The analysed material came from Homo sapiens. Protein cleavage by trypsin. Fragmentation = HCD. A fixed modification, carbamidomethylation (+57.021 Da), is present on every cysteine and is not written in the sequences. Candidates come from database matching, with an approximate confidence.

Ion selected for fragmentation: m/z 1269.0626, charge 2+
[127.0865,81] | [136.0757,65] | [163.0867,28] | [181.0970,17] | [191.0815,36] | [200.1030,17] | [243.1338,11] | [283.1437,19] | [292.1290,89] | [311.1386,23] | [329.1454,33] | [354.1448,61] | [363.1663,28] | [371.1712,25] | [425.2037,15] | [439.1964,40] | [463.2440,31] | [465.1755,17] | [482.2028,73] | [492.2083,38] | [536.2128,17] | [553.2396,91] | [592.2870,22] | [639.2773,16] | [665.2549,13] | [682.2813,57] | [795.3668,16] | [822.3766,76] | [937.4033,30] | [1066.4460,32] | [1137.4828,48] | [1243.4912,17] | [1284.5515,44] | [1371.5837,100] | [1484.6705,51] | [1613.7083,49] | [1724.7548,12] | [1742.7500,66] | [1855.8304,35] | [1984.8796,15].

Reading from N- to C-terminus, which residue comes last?
Lysine, symbol K.

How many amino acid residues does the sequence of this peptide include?
A total of 20 residues.

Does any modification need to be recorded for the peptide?
Yes, the peptide has carbamylation on the N-terminus.

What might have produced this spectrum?
1. (carb)-FYQAELEELSFAEDTEECRK (confidence 99%)

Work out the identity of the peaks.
{"1371.5837": "y11", "553.2396": "b4", "292.1290": "int. YQ", "822.3766": "y6", "482.2028": "b3", "1742.7500": "y14", "136.0757": "immonium Y", "354.1448": "b2", "682.2813": "b5", "1484.6705": "y12", "1613.7083": "y13", "1137.4828": "y9", "1284.5515": "y10", "492.2083": "int. YQAE", "191.0815": "b1", "1855.8304": "y15", "329.1454": "int. QAE", "1066.4460": "y8", "463.2440": "y3", "937.4033": "y7", "163.0867": "a1", "363.1663": "int. YQA", "592.2870": "y4", "536.2128": "b4-NH3", "465.1755": "b3-NH3", "200.1030": "int. QA", "795.3668": "b6", "1984.8796": "y16", "665.2549": "b5-NH3", "1724.7548": "y14-H2O", "243.1338": "int. EL"}

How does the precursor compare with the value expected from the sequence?
Calculation gives m/z 1269.0605, hence an error of +1.7 ppm.

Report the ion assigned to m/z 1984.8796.
m/z: 1984.8796 | Ion: y16 | Description: the last 16 residues (ELEELSFAEDTEECRK), charge 1+

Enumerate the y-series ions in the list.
y3, y4, y6, y7, y8, y9, y10, y11, y12, y13, y14, y15 and y16.